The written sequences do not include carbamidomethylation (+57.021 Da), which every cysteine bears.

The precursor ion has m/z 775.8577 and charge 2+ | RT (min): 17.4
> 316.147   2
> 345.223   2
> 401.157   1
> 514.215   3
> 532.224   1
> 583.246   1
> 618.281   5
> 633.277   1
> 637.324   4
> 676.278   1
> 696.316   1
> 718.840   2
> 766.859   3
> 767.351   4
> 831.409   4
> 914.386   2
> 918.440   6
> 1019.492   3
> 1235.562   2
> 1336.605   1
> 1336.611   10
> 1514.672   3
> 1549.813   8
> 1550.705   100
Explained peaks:
y3+ +AVR	345.223
y5+ +YE	637.324
y7+ +GH	831.409
y8+ +S	918.440
y9+ +T	1019.492
y11+ +SE	1235.562
y11++	618.281
y12+ +T	1336.611
b3+ +DVT	316.147
b5+ +SE	532.224
b6+ +T	633.277
b9+ +SGH	914.386
b5-H2O+	514.215
precursor-H2O++	766.859
precursor-NH3++	767.351
precursor+	1550.705
Assignment: DVTSETSGHYEAVR
Certainty: near certain
Modifications: none
Intensity explained: 89%
Bond coverage: 7 of 13
Source protein: Peptide methionine sulfoxide reductase MsrA 2 (msrA2, Q9A9E9)
Residues: 69-82

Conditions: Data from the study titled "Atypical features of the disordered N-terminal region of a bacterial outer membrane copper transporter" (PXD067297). Species of origin: Caulobacter vibrioides NA1000. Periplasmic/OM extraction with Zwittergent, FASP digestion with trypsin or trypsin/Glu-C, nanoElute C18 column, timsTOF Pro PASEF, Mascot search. Conditions of this sample: strain: NA1000; medium: PYE. The digestion used trypsin. Acquired on timsTOF Pro.